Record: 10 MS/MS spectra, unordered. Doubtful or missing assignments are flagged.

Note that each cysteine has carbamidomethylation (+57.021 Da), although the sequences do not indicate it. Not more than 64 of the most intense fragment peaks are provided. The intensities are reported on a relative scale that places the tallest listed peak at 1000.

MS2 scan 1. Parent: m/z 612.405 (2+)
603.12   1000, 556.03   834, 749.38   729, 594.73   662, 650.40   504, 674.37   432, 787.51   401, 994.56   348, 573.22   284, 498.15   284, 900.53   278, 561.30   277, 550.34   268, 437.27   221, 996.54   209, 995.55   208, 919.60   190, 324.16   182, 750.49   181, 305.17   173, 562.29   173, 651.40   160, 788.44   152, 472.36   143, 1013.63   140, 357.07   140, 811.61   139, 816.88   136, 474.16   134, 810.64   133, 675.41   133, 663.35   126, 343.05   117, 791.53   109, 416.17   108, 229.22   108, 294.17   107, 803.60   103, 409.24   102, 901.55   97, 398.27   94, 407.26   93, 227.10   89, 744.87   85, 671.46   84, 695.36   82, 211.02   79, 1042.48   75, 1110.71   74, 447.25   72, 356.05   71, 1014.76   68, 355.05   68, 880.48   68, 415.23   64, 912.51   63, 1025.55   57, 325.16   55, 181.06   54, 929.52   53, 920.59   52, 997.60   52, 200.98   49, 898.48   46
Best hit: IPILLIQQPGK(+4.03)
Confidence: 0.99
Explained peaks: parent-H2O++ at 603.12, y10++ at 556.03, y6 at 674.37, y7 at 787.51, y8 at 900.53, y5 at 561.30, b5 at 550.34, b4 at 437.27, b8 at 919.60, b3 at 324.16, y3 at 305.17, y7 M+1 at 788.44, y9 at 1013.63, y6 M+1 at 675.41, b6 at 663.35, b7 at 791.53, y4-NH3 at 416.17, a4 at 409.24, b2 at 211.02, y10 at 1110.71, y9 M+1 at 1014.76, y4-H2O at 415.23, b8 M+1 at 920.59

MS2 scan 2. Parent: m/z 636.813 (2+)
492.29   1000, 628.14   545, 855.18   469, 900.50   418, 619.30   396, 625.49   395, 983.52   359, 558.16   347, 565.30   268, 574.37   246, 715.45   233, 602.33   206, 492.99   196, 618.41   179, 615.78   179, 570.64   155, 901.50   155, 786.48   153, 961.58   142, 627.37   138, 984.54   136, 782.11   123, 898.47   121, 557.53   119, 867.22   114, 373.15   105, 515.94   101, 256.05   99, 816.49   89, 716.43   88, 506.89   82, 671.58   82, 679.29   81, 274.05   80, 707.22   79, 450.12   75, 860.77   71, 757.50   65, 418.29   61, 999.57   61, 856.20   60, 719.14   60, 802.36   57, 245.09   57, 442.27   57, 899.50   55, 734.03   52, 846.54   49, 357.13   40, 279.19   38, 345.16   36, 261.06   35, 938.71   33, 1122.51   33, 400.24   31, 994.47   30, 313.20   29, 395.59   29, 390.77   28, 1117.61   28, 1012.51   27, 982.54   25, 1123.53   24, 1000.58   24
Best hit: DSAVNAICYGAK(+4.03)
Confidence: 0.99
Explained peaks: parent-H2O++ at 628.14, y8 at 900.50, b6 at 558.16, y6 at 715.45, y5 at 602.33, y8 M+1 at 901.50, y7 at 786.48, b4 at 373.15, b3-H2O at 256.05, y6 M+1 at 716.43, b3 at 274.05, y9 at 999.57, y4 at 442.27, y3 at 279.19, a4 at 345.16, b11 at 1122.51, b9 at 994.47, y9-NH3 at 982.54, b11 M+1 at 1123.53, y9 M+1 at 1000.58

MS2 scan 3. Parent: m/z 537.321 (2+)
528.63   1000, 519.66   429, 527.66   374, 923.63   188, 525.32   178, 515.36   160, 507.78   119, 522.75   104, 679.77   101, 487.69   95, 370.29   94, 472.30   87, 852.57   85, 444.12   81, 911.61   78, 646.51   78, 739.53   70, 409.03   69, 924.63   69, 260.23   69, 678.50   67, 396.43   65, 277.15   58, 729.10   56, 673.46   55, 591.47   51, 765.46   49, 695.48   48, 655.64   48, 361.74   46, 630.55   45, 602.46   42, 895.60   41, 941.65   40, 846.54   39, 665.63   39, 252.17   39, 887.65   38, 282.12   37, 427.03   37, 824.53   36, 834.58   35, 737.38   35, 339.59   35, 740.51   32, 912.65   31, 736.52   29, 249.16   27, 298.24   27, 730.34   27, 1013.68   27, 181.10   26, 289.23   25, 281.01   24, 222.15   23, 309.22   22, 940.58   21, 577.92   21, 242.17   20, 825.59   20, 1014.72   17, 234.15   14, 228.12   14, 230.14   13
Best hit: R(+6.02)PALFSSSAK(+4.03)
Confidence: 0.99
Explained peaks: parent-H2O++ at 528.63, b9 at 923.63, b8 at 852.57, y9 at 911.61, b9 M+1 at 924.63, b2 at 260.23, b6 at 678.50, y4 at 396.43, b5 at 591.47, b7 at 765.46, y6 at 630.55, a9 at 895.60, a8 at 824.53, b8-H2O at 834.58, y9 M+1 at 912.65, y2 at 222.15, y3 at 309.22

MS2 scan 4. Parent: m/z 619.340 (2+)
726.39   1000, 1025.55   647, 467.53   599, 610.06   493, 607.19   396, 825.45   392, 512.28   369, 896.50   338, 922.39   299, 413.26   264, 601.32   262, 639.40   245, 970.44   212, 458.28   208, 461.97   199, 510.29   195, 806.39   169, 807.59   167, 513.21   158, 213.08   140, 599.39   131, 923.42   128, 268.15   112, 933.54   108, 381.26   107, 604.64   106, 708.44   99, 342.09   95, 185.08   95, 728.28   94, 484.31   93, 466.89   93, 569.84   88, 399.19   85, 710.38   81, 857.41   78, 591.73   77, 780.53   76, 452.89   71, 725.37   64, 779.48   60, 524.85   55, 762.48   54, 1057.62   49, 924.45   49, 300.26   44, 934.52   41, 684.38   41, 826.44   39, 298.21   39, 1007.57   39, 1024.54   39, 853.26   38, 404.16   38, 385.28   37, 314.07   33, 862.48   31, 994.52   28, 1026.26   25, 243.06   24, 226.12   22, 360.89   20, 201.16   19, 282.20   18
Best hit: VIEAVSEELSR(+6.02)
Confidence: 0.99
Explained peaks: y6 at 726.39, y9 at 1025.55, parent-H2O++ at 610.06, y7 at 825.45, b5 at 512.28, y8 at 896.50, b4 at 413.26, y5 at 639.40, b9 at 970.44, y4 at 510.29, b5 M+1 at 513.21, b2 at 213.08, b6 at 599.39, y2 at 268.15, y3 at 381.26, y6-H2O at 708.44, b3 at 342.09, a2 at 185.08, b7 at 728.28, a5 at 484.31, y10++ at 569.84, b7-H2O at 710.38, b8 at 857.41, b10 at 1057.62, y7 M+1 at 826.44, y9-H2O at 1007.57, a4 at 385.28

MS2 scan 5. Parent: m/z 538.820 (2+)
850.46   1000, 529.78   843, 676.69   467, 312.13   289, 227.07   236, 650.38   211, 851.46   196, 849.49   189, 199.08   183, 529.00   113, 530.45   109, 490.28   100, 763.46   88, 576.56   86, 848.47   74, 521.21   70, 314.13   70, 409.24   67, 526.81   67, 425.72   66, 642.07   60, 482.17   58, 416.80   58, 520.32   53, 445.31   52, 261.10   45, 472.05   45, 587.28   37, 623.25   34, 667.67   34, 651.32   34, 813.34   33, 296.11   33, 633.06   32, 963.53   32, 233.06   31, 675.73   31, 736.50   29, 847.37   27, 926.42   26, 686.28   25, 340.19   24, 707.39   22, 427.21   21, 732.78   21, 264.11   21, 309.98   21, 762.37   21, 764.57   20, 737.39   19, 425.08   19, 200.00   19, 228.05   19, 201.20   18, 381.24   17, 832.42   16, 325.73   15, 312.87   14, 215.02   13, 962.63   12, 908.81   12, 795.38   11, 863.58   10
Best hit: ILSLCPEIK(+4.03)
Confidence: 0.99
Explained peaks: y7 at 850.46, parent-H2O++ at 529.78, b2 at 227.07, y5 at 650.38, y7 M+1 at 851.46, a2 at 199.08, y4 at 490.28, y6 at 763.46, b3 at 314.13, b4-H2O at 409.24, y7++ at 425.72, b5 at 587.28, y5 M+1 at 651.32, b7 at 813.34, b3-H2O at 296.11, y8 at 963.53, b8 at 926.42, b4 at 427.21, y2 at 264.11, y6 M+1 at 764.57, y7-H2O at 832.42, b7-H2O at 795.38

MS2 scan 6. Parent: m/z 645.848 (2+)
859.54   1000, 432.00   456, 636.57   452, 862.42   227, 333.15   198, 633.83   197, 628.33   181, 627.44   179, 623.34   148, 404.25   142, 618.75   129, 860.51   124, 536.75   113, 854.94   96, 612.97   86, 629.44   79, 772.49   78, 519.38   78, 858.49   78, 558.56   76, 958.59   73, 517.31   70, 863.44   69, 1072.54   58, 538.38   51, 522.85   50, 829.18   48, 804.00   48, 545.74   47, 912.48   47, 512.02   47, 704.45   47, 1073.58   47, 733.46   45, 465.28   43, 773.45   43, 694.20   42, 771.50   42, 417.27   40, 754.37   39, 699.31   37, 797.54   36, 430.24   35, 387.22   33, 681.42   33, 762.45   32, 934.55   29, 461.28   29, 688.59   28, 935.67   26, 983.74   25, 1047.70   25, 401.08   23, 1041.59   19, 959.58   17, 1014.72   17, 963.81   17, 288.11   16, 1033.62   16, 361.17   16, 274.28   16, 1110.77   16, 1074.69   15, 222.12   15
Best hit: FGQVPDQPAGLR(+6.02)
Confidence: 0.65
Alternative assignments: other (confidence 0.35)
Explained peaks: y8 at 859.54, parent-H2O++ at 636.57, b3 at 333.15, b6-NH3 at 627.44, a4 at 404.25, y8 M+1 at 860.51, b7 at 772.49, y5 at 519.38, y9 at 958.59, a9 at 912.48, b7 M+1 at 773.45, b7-H2O at 754.37, y8++ at 430.24, y7 at 762.45, y9 M+1 at 959.58

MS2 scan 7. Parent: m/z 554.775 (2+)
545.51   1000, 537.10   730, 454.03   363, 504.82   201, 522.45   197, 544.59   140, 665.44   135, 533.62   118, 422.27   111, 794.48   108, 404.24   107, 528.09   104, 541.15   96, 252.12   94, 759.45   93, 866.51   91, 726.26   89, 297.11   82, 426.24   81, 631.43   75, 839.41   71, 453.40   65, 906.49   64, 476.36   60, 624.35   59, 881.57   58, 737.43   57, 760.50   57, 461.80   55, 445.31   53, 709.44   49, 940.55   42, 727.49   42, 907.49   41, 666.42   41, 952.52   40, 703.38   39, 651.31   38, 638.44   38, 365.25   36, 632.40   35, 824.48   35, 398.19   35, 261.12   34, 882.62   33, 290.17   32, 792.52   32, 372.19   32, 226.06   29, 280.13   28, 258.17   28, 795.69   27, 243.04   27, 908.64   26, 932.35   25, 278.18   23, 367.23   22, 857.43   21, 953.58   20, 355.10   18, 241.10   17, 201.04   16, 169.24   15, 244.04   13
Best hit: EGQEDQGLTK(+4.03)
Confidence: 0.99
Explained peaks: parent-H2O++ at 545.51, y6 at 665.44, y4 at 422.27, y7 at 794.48, y4-H2O at 404.24, b5-H2O at 541.15, y2 at 252.12, b7-H2O at 726.26, b3-H2O at 297.11, b4-H2O at 426.24, b8-H2O at 839.41, y8++ at 461.80, b9-H2O at 940.55, y6 M+1 at 666.42, y3 at 365.25, b8 at 857.43

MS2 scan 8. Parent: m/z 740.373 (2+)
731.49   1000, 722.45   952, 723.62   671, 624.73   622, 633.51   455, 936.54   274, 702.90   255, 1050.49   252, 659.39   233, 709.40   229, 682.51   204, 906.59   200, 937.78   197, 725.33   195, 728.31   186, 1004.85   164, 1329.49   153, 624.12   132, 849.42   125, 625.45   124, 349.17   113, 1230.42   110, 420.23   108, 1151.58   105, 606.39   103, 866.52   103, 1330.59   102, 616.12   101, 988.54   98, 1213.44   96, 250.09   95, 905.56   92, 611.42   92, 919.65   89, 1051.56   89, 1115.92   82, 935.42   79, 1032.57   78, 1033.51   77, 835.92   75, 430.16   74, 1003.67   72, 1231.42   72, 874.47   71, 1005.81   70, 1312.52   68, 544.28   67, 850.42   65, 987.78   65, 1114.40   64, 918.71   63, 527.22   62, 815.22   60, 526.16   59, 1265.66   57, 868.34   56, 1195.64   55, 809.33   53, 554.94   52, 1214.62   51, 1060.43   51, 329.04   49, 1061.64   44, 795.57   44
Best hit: DVNTNSENWAVVK(+4.03)
Confidence: 0.99
Explained peaks: parent-H2O++ at 731.49, y11++ at 633.51, y8 at 936.54, y9 at 1050.49, b12 at 1329.49, y7 at 849.42, y3 at 349.17, b11 at 1230.42, y4 at 420.23, y10 at 1151.58, y5 at 606.39, b12 M+1 at 1330.59, b11-NH3 at 1213.44, y2 at 250.09, y9 M+1 at 1051.56, y9-H2O at 1032.57, b4 at 430.16, b11 M+1 at 1231.42, b8 at 874.47, b12-NH3 at 1312.52, b5 at 544.28, y7 M+1 at 850.42, b10-NH3 at 1114.40, b5-NH3 at 527.22, b5-H2O at 526.16, y11 at 1265.66, b11-NH3 M+1 at 1214.62, b9 at 1060.43, b3 at 329.04

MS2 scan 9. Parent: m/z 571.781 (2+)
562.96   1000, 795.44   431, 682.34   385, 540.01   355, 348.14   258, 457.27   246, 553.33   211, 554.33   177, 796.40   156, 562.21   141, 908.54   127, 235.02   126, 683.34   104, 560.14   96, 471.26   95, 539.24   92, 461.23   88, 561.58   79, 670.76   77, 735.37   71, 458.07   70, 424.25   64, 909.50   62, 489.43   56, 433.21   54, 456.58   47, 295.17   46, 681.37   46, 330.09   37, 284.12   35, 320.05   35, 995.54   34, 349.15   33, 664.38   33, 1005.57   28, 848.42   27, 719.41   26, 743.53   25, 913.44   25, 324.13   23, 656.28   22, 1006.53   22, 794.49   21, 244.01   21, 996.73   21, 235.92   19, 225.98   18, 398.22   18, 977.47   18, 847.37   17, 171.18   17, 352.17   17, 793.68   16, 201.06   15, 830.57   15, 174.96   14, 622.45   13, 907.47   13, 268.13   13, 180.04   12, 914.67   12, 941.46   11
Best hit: M(+15.99)SLIEEEGSK(+4.03)
Confidence: 0.99
Explained peaks: parent-H2O++ at 562.96, y7 at 795.44, y6 at 682.34, b3 at 348.14, y5 at 553.33, y7 M+1 at 796.40, y8 at 908.54, b2 at 235.02, y6 M+1 at 683.34, b4 at 461.23, y4 at 424.25, y8 M+1 at 909.50, a4 at 433.21, y3 at 295.17, b3-H2O at 330.09, y9 at 995.54, y6-H2O at 664.38, b7 at 848.42, b6 at 719.41, y9 M+1 at 996.73

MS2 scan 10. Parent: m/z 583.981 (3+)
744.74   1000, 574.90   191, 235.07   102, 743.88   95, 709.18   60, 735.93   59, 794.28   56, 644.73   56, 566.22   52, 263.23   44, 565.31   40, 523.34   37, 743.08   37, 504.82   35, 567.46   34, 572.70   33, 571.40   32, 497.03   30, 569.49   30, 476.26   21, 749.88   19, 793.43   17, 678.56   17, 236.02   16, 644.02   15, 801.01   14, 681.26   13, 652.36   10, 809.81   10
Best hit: YVAEIEK(+4.03)EK(+4.03)EENEK(+4.03)
Confidence: 0.99
Explained peaks: y12++ at 744.74, a2 at 235.07, y11++ at 709.18, y13++ at 794.28

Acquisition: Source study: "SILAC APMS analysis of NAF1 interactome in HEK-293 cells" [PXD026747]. The sample is from Homo sapiens. Protein digestion was performed with trypsin. Which instrument? LTQ Orbitrap Elite. Fragment masses are of low resolution, good to about 0.5 m/z.